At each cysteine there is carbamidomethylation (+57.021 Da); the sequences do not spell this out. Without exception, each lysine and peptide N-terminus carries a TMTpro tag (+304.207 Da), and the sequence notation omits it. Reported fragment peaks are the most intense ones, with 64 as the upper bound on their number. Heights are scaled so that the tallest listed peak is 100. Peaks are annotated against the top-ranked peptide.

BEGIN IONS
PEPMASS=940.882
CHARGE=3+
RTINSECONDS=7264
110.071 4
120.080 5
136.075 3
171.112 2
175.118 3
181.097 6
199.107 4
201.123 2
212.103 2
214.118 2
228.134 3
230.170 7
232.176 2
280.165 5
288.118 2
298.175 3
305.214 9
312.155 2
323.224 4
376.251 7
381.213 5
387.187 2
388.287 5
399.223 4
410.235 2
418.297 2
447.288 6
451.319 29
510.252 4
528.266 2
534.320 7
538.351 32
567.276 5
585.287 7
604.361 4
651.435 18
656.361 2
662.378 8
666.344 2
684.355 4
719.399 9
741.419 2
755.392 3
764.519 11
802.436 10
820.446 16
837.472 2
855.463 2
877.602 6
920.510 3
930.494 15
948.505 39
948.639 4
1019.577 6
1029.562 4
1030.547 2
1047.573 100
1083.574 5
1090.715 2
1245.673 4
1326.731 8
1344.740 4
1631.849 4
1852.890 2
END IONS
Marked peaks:
y1: 451.319
y2: 538.351
y3: 651.435
y4: 764.519
y5: 877.602
y6: 948.639
y8: 1090.715
b1: 376.251
b2: 447.288
b3: 534.320
b4: 662.378
b5: 719.399
b6: 820.446
b7: 948.505
b8: 1047.573
b10: 1245.673
b11: 1344.740
b14: 1631.849
b6-H2O: 802.436
b7-H2O: 930.494
b8-H2O: 1029.562
b8-NH3: 1030.547
b11-H2O: 1326.731
a7: 920.510
a8: 1019.577
internal VA: 171.112
internal PT-H2O: 181.097
internal PT: 199.107
internal TV: 201.123
internal AAA: 214.118
internal QV: 228.134
internal VPT-H2O: 280.165
internal TEG: 288.118
internal VPT: 298.175
internal VTEG: 387.187
internal PTVT: 399.223
internal PTVTE: 528.266
internal PTVTEG: 585.287
cleaved tag: 305.214
Top candidate: AASQGTQVPTVTEGVAAALLLSK (prob. 99%)
Mods: only the fixed ones; Monoisotopic mass: 2819.6254 Da; Intensity explained: 83%; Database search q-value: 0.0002; Protein: Stalled ribosome sensor GCN1 (Gcn1, E9PVA8); Residues: 476-498; Protein's organism: Mus musculus

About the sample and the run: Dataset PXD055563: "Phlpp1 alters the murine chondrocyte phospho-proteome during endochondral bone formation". Organism of origin: Mus musculus. The sample: material: chondrocytes; extract: total protein (unenriched); fraction: 03. Digestion enzyme: trypsin. Measurements were performed with Orbitrap Fusion Lumos as the instrument.